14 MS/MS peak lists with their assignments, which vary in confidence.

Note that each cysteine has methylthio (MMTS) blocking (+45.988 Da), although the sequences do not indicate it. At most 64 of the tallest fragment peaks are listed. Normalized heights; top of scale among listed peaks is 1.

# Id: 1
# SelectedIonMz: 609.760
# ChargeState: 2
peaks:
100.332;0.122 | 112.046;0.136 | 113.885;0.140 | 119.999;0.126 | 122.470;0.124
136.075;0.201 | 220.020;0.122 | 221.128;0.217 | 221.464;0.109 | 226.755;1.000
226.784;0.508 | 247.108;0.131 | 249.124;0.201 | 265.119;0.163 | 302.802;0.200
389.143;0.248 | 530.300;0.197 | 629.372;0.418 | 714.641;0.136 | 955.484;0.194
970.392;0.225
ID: TFVSGACDASSK
Reliability: possible
Next best: n/a
Fragment matches: {"970.392": "y10", "221.128": "a2", "249.124": "b2"}

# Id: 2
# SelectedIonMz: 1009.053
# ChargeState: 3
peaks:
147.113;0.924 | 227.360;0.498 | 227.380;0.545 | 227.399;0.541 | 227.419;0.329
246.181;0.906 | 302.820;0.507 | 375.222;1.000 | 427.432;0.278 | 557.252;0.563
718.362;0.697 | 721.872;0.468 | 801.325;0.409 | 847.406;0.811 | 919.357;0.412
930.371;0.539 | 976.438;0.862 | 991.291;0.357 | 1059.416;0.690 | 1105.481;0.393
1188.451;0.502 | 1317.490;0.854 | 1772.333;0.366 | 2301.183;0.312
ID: ENAIEDEEEEEEEDDDEEEDDLEVK
Reliability: confident
Next best: n/a
Fragment matches: {"375.222": "y3", "147.113": "y1", "246.181": "y2", "976.438": "y8", "1317.490": "b11", "847.406": "y7", "718.362": "y6", "1059.416": "b9", "557.252": "b5", "930.371": "b8", "1188.451": "b10", "919.357": "y15(2+)", "801.325": "b7", "1105.481": "y9"}

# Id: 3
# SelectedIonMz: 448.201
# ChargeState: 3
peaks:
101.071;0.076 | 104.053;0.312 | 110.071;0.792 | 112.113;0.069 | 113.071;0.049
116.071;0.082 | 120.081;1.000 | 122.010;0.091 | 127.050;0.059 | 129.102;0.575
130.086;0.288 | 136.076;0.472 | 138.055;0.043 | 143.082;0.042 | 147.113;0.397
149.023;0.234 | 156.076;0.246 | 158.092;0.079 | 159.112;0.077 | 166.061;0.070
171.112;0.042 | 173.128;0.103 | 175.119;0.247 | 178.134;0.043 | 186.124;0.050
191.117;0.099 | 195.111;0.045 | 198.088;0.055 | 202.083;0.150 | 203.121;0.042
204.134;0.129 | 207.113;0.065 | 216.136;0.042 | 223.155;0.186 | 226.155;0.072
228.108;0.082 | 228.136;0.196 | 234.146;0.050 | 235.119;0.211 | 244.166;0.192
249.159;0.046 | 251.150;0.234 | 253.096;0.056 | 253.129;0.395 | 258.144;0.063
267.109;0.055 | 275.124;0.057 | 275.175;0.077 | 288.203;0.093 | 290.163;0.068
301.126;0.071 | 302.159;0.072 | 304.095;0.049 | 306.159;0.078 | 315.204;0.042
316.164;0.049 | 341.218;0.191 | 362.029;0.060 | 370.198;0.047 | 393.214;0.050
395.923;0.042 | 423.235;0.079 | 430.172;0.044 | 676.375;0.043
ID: HLSTCDGQNPPK
Reliability: probable
Next best: n/a
Fragment matches: {"110.071": "H immonium", "129.102": "y1-H2O", "147.113": "y1", "130.086": "y1-NH3", "251.150": "b2", "228.136": "y4(2+)", "244.166": "y2", "341.218": "y3", "223.155": "a2", "101.071": "Q immonium", "226.155": "y2-H2O", "171.112": "y3(2+)"}

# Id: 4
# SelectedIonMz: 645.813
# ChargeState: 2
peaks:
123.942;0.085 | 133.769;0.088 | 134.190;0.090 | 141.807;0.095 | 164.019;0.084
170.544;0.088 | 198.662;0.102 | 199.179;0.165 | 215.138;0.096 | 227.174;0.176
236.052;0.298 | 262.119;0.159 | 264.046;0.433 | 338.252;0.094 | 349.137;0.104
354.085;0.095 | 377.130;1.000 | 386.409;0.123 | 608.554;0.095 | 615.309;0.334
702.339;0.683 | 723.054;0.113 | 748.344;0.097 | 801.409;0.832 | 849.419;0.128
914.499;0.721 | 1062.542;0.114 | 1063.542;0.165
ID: NCIIVSPDAGGAK
Reliability: probable
Next best: n/a
Fragment matches: {"377.130": "b3", "801.409": "y9", "914.499": "y10", "702.339": "y8", "264.046": "b2", "615.309": "y7", "236.052": "a2", "227.174": "internal II", "199.179": "internal II-CO", "349.137": "a3"}

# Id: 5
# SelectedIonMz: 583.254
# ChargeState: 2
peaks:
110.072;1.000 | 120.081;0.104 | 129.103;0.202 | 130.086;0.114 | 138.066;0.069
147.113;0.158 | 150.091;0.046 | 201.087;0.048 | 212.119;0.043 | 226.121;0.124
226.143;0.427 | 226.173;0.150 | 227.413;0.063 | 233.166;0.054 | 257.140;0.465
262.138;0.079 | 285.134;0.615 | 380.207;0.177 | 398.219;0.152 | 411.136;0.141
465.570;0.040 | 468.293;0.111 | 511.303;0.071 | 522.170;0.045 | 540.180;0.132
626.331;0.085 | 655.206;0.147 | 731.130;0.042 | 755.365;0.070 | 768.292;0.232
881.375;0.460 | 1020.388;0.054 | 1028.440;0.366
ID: HFILDECDK
Reliability: confident
Next best: n/a
Fragment matches: {"110.072": "H immonium", "285.134": "b2", "257.140": "a2", "881.375": "y7", "1028.440": "y8", "768.292": "y6", "129.103": "y1-H2O", "380.207": "b3-H2O", "147.113": "y1", "398.219": "b3", "655.206": "y5", "411.136": "y3", "540.180": "y4", "130.086": "y1-NH3", "120.081": "F immonium", "626.331": "b5", "262.138": "y2", "511.303": "b4", "755.365": "b6", "522.170": "y4-H2O"}

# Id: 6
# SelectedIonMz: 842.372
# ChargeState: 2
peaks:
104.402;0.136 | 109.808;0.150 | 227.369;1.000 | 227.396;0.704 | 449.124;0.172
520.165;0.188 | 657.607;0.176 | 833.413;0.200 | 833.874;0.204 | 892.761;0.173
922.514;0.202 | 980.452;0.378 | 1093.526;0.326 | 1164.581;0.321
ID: CGNQAAIM[+15.9949]ELDDTLK
Reliability: probable
Next best: n/a
Fragment matches: {"980.452": "y8", "1093.526": "y9", "1164.581": "y10", "833.874": "p-NH3(2+)", "833.413": "y7", "520.165": "b5", "449.124": "b4"}

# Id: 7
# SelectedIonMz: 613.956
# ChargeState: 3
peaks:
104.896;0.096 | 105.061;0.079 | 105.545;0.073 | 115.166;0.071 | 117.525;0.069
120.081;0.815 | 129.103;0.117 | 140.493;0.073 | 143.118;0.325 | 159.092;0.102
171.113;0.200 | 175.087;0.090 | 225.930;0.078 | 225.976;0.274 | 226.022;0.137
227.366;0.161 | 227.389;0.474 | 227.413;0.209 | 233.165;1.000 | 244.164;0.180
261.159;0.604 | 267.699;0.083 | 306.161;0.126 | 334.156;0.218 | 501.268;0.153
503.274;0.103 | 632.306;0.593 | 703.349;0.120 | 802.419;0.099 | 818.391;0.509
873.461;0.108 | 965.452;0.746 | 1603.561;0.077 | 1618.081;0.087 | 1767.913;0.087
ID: AVCMLSNTTAVAEAWAR
Reliability: probable
Next best: n/a
Fragment matches: {"632.306": "y5", "143.118": "a2", "171.113": "b2", "703.349": "y6", "873.461": "y8", "503.274": "y4", "159.092": "W immonium", "802.419": "y7"}

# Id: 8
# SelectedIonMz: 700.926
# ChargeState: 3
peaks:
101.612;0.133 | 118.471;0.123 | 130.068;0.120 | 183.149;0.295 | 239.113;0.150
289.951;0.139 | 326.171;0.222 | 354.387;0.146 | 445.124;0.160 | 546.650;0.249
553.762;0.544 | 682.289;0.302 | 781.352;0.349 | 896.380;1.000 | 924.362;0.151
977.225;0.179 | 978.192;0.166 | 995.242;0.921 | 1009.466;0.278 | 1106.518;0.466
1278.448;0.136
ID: HTGCCGDNDPIDVCEIGSK
Reliability: probable
Next best: n/a
Fragment matches: {"896.380": "y8", "995.242": "b9", "553.762": "y10(2+)", "1106.518": "y10", "781.352": "y7", "682.289": "y6", "1009.466": "y9", "546.650": "b10(2+)", "326.171": "internal DPI", "977.225": "b9-H2O", "239.113": "b2"}

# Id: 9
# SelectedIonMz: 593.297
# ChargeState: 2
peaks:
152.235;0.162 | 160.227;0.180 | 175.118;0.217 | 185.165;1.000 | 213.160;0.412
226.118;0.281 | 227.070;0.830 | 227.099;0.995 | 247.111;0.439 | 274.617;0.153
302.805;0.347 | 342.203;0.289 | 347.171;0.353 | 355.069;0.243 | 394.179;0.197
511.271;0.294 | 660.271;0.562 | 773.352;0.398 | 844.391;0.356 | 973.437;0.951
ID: LVEALCAAGHR
Reliability: confident
Next best: n/a
Fragment matches: {"185.165": "a2", "973.437": "y9", "660.271": "y6", "213.160": "b2", "773.352": "y7", "844.391": "y8", "511.271": "y5", "342.203": "b3", "175.118": "y1"}

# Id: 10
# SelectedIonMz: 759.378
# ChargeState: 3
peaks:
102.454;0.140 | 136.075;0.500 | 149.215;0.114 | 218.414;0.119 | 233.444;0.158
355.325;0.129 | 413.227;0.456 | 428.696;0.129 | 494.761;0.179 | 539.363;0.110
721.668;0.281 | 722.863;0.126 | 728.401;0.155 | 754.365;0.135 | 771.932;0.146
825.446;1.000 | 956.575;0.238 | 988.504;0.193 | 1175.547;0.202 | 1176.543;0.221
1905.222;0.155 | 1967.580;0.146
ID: DGTVLCELINALYPEGQAPVK
Reliability: possible
Next best: n/a
Fragment matches: {"825.446": "y8", "136.075": "Y immonium", "413.227": "y8(2+)", "1176.543": "b11 isotope", "1175.547": "b11", "988.504": "y9", "494.761": "y9(2+)", "728.401": "y7"}

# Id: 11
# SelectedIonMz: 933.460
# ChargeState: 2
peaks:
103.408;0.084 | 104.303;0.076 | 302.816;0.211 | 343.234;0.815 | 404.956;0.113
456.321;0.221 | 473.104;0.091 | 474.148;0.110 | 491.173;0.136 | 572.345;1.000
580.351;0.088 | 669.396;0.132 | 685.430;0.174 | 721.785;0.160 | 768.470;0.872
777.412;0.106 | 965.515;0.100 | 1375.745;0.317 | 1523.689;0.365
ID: GVACNPACFITQLLPVK
Reliability: possible
Next best: n/a
Fragment matches: {"343.234": "y3", "1523.689": "b14", "1375.745": "y12", "456.321": "y4", "491.173": "b5", "474.148": "b5-NH3"}

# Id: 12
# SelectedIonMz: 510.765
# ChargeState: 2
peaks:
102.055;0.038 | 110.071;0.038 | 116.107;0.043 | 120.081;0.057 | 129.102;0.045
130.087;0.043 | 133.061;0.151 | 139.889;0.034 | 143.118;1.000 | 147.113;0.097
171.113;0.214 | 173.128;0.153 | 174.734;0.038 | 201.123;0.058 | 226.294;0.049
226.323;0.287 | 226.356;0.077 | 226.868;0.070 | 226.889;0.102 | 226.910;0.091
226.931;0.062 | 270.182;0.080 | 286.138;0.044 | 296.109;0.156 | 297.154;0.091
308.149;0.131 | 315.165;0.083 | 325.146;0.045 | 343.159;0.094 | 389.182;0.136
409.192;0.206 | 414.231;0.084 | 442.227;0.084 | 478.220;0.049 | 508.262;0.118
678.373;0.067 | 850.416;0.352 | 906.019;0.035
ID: AVGDGIVLCK
Reliability: confident
Next best: n/a
Fragment matches: {"143.118": "a2", "850.416": "y8", "171.113": "b2", "409.192": "y3", "296.109": "y2", "508.262": "y4", "147.113": "y1", "343.159": "b4", "315.165": "a4", "270.182": "internal GIV", "678.373": "y6", "325.146": "b4-H2O", "129.102": "y1-H2O", "286.138": "internal DGI", "130.087": "y1-NH3"}

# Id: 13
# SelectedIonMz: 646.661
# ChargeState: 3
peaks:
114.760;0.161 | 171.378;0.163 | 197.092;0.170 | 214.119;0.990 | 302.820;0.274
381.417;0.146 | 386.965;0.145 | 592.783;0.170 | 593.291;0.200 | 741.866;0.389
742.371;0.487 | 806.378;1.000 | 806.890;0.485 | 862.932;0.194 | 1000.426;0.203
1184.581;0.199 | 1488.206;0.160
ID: VNIEGGAIALGHPLGASGCR
Reliability: probable
Next best: n/a
Fragment matches: {"806.378": "y8", "214.119": "b2", "742.371": "y16(2+) isotope", "741.866": "y16(2+)", "1000.426": "y10", "1184.581": "y12", "862.932": "y18(2+)", "592.783": "y12(2+)", "197.092": "b2-NH3"}

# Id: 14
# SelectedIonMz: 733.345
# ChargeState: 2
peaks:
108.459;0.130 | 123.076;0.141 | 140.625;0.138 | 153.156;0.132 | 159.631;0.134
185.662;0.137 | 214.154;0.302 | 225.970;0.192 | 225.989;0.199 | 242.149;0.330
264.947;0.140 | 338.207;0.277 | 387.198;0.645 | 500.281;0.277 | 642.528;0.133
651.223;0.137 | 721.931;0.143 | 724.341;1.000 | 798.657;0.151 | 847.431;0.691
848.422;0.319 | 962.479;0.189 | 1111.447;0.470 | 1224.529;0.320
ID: QLICDPSYIPDR
Reliability: probable
Next best: n/a
Fragment matches: {"724.341": "p-H2O(2+)", "847.431": "y7", "387.198": "y3", "1111.447": "y9", "242.149": "b2", "1224.529": "y10", "214.154": "a2", "338.207": "b3-NH3", "500.281": "y4"}

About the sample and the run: This one is from Homo sapiens. Proteins were cut into peptides with trypsin. For these measurements the instrument was Q Exactive HF-X.